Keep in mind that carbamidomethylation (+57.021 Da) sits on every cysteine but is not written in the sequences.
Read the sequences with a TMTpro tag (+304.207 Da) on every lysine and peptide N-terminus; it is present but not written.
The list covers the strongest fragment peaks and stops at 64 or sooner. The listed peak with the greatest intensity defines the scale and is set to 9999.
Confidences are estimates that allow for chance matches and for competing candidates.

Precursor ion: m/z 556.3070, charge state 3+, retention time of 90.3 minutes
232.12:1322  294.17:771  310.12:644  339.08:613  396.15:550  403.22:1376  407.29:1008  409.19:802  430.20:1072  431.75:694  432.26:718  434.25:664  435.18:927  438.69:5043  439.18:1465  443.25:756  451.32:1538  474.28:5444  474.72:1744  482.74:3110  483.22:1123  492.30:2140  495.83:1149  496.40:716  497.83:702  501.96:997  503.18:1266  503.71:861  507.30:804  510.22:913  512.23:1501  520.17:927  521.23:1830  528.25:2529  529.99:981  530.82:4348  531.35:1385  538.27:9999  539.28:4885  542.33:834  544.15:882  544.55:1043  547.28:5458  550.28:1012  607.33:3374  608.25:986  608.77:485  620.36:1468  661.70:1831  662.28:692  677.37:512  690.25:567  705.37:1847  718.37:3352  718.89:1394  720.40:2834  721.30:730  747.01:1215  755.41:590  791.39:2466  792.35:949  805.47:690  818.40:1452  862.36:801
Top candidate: ESVGQAALDFLGR
How sure: confident
Calculated monoisotopic mass: 1665.9011 Da
Mass error: -1.1 ppm
Explained intensity: 36%
Cleavages seen: 11 of 12
Protein match: Transcriptional regulator, TetR family (KY5_5070c, A0A291QEV0)
Position in protein: 24-36
Protein's organism: Streptomyces formicae
Precursor neutral mass: 1665.899 Da
Order not fixed by the main ion series: F10-L11
Annotation:
438.69: b6(2+)
530.82: b8(2+)
607.33: y5
718.37: b11(2+)
720.40: y6
791.39: y7
492.30: y4
521.23: b2
474.72: b7(2+)
620.36: b3
232.12: y2
747.01: b12(2+)
495.83: y9(2+)
608.25: y5 iso1
792.35: y7 iso1
721.30: y6 iso1
431.75: y8(2+)
805.47: b5
434.25: b1
396.15: y7(2+)
677.37: b4

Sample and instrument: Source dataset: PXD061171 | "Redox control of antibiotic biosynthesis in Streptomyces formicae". Derived from Streptomyces formicae. Sample details: material: whole-cell biomass; medium: SFM agar; time: 5 days growth. The digestion used trypsin. The peptide ions were fragmented by CID; the mass spectrometer was Orbitrap Eclipse. Fragment m/z values are accurate only to about 0.5.